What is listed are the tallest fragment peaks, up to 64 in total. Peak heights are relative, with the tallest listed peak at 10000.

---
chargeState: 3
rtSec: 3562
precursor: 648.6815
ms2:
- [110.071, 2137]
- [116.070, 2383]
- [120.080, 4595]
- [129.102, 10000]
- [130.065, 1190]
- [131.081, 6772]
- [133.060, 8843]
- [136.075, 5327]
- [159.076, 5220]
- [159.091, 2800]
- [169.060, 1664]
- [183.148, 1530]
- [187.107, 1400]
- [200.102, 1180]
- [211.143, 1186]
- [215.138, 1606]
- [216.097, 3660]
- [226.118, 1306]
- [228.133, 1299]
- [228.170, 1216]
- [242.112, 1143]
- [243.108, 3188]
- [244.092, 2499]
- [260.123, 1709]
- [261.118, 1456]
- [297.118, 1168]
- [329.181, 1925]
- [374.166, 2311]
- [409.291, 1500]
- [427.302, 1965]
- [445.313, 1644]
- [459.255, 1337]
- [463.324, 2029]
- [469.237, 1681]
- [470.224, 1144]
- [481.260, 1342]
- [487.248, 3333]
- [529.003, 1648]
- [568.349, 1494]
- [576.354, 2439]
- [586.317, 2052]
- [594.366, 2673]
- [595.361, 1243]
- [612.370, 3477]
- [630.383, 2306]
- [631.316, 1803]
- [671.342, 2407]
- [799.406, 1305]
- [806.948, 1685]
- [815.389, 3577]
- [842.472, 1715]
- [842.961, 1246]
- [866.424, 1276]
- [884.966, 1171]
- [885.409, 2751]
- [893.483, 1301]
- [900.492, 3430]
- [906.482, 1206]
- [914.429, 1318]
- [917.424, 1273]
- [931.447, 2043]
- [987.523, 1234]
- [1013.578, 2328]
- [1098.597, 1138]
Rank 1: SATNIVKWITKQQNAQGG
Est. probability: 99%
Other possibilities: none
Mods: none
Molecular formula: C84H138N26O27
Bonds covered: 10 of 17
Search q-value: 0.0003
Protein match: Alpha-2-macroglobulin (A2M, P01023)
Location: 1230-1247
Order not fixed by the main ion series: S1-A2, K7-W8, T10-N14
Fragment ions:
133.06 → y2
261.12 → y3
931.45 → y9
842.96 → y15++
893.48 → y16++
159.08 → b2
260.12 → b3
374.17 → b4
487.25 → b5
586.32 → b6
900.49 → b8
1013.58 → b9
806.95 → b14++
906.48 → b16++
243.11 → y3-H2O
244.09 → y3-NH3
914.43 → y9-NH3
671.34 → y12-NH3++
884.97 → y16-NH3++
242.11 → b3-H2O
469.24 → b5-H2O
470.22 → b5-NH3
131.08 → a2
459.26 → a5
200.10 → internal-AQ
215.14 → internal-IT
216.10 → internal-TN
228.13 → internal-NI
228.17 → internal-VK
329.18 → internal-TNI
159.09 → imm(W)

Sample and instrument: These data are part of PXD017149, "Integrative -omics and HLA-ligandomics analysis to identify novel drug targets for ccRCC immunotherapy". Organism of origin: Homo sapiens. Sample conditions: material: tumor tissue; clinical group: clear cell renal cell carcinoma; extract: HLA class II peptides (Tü39 and L243 immunoprecipitation). A protease was not used on the sample before the peptides were measured. Fragmentation by HCD; spectra measured on LTQ Orbitrap.